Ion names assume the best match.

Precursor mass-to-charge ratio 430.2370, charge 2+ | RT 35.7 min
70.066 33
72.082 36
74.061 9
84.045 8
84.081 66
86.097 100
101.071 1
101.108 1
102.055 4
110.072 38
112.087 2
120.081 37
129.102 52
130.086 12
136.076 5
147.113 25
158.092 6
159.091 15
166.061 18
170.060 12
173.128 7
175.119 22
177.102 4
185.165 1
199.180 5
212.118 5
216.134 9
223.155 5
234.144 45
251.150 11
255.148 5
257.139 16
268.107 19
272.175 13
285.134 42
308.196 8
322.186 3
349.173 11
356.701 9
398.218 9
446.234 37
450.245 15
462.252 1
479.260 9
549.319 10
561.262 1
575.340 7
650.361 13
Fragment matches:
86.097  immonium L/I
84.081  immonium K-NH3
129.102  y1-H2O
234.144  y2
285.134  b2
110.072  immonium H
120.081  immonium F
147.113  y1
257.139  a2
130.086  y1-NH3
349.173  y3
251.150  int. HL
479.260  int. HLID
356.701  y6++
398.218  b3
216.134  y2-H2O
575.340  y5
223.155  int. HL-CO
462.252  y4
101.108  immonium K
Candidates: {"FHLIDSK": "99%"}
Modifications: none
Formula: C40H62N10O11
Share of listed intensity explained: 62%
Bond coverage: 6 of 6
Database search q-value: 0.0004
Stretches of unproven order: none

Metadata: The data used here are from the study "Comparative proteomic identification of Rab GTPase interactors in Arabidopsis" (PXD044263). Species of origin: Arabidopsis thaliana. Conditions of this sample: strain: Col-0; material: roots; treatment: naphthyl acetic acid; dose: 5 µM; time: 3 days after treatment (17 days growth); medium: 0.3x Murashige and Skoog, 1% sucrose, liquid; extract: anti-GFP co-immunoprecipitation of crosslinked microsomes. Digestion of the proteins employed trypsin. Mass spectrometer: Q Exactive.